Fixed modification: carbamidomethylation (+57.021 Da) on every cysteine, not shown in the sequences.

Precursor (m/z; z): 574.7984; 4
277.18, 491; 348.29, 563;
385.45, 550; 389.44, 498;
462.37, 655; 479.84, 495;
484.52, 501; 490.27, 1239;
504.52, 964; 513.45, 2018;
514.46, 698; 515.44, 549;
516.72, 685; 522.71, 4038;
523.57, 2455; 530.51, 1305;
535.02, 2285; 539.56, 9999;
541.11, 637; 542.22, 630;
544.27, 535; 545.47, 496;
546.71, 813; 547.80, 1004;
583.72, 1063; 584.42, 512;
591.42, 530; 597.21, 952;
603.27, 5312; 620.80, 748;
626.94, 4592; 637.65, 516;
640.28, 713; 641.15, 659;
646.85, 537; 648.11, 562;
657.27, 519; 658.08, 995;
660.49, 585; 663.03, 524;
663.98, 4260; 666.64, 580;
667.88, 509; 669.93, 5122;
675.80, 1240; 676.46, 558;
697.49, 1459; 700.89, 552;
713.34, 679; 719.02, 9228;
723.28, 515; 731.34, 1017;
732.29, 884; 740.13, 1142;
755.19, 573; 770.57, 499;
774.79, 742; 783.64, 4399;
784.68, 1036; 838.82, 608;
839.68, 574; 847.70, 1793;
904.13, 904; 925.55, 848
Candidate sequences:
1. AAM[Oxidation]EALQSQALHATSQ[Deamidated]QPLRK (0.60)
2. AAM[Oxidation]EALQSQALHATSQQ[Deamidated]PLRK (0.35)
The doubt is over which residue is modified.
Protein's organism: Rattus norvegicus
Peak annotations (best match):
490.27,b5+
513.45,y4+
514.46,y4+ isotope
522.71,y14+++
583.72,y10++
603.27,b6+
626.94,y17+++
669.93,b13++ or y18+++
675.80,y12++
719.02,y19+++
731.34,b7+
740.13,y13++
770.57,y6+
783.64,y14++
847.70,y15++
904.13,y16++

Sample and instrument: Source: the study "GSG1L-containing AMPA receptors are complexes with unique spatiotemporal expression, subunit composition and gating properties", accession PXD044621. Derived from Rattus norvegicus. Experimental condition: material: brain membranes; extract: affinity purified protein complexes, in-gel tryptic digest. Protease for the digest: trypsin. Spectrometer: LTQ Orbitrap Elite. The fragment scans are low resolution (about ±0.5 m/z).